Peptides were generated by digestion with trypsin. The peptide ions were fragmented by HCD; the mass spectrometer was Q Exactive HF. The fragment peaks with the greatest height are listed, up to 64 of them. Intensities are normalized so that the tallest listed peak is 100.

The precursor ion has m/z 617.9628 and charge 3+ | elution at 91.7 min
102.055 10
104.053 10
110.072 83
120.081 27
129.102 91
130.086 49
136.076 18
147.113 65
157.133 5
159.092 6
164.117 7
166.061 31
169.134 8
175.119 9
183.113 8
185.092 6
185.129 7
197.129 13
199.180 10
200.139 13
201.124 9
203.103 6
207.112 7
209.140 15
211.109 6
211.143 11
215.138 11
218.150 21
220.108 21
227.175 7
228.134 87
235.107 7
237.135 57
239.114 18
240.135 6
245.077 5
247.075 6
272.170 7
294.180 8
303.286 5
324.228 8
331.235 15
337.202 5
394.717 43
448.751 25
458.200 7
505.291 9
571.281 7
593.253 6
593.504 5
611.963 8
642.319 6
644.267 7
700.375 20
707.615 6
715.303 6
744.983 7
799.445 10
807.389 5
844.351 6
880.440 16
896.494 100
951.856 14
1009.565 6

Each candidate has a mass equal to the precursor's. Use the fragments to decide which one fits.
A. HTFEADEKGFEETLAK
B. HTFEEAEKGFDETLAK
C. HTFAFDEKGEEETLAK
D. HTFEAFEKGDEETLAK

Choose B, HTFEEAEKGFDETLAK. Matches (b and y ions) = 5 for A, 9 for B, 5 for C and 5 for D.

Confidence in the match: confident, 99%
Annotated peaks: 129.102 -> y1-H2O, 110.072 -> imm(H), 147.113 -> y1, 130.086 -> y1-NH3, 120.081 -> imm(F), 218.150 -> y2, 239.114 -> b2, 880.440 -> y8, 331.235 -> y3, 200.139 -> y2-H2O, 102.055 -> imm(E), 201.124 -> y2-NH3, 611.963 -> parent-H2O+++, 644.267 -> b5, 715.303 -> b6, 844.351 -> b7, 807.389 -> y14++